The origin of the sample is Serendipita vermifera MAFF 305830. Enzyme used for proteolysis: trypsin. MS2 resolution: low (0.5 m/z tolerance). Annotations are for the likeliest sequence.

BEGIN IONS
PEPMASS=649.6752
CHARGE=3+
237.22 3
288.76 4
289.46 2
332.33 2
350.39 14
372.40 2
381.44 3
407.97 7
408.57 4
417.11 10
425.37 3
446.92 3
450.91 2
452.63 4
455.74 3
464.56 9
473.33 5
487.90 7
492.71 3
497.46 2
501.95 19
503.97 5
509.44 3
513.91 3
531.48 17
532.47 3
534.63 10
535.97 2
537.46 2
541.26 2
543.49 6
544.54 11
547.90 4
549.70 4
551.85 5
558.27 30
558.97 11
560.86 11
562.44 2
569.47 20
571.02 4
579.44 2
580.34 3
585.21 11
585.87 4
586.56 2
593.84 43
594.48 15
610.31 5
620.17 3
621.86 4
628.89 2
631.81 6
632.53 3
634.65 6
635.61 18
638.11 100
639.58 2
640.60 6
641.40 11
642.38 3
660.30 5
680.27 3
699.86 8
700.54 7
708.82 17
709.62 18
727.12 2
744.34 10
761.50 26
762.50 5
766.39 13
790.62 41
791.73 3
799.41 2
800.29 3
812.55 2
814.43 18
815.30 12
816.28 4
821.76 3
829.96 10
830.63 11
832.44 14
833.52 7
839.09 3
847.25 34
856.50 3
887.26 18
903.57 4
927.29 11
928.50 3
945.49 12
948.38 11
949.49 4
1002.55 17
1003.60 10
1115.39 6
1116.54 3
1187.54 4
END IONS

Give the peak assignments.
| m/z | ion |
|---|---|
| 531.48 | y4 |
| 660.30 | y5 |
| 761.50 | y6 |
| 832.44 | y7 |
| 945.49 | y8 |
| 237.22 | b2 |
| 350.39 | b3 |
| 903.57 | b9 |
| 1002.55 | b10 |
| 501.95 | b10^2+ |
| 558.27 | b11^2+ |
| 593.84 | b12^2+ |
| 708.82 | b14^2+ |
| 766.39 | b15^2+ |
| 829.96 | b16^2+ |
| 887.26 | b17^2+ |
| 744.34 | y6-NH3 |
| 814.43 | y7-H2O |
| 790.62 | y15-H2O^2+ |
| 847.25 | y16-H2O^2+ |
| 332.33 | b3-H2O |
| 417.11 | y3 or y7^2+ |
| 635.61 | b13-H2O^2+ or y12-NH3^2+ |
| 532.47 | y4 isotope |
| 762.50 | y6 isotope |
| 815.30 | y7-H2O isotope |
| 833.52 | y7 isotope |
| 1003.60 | b10 isotope |

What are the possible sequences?
VHLPVDQGGVLATENQNR
Match confidence: firm, 99%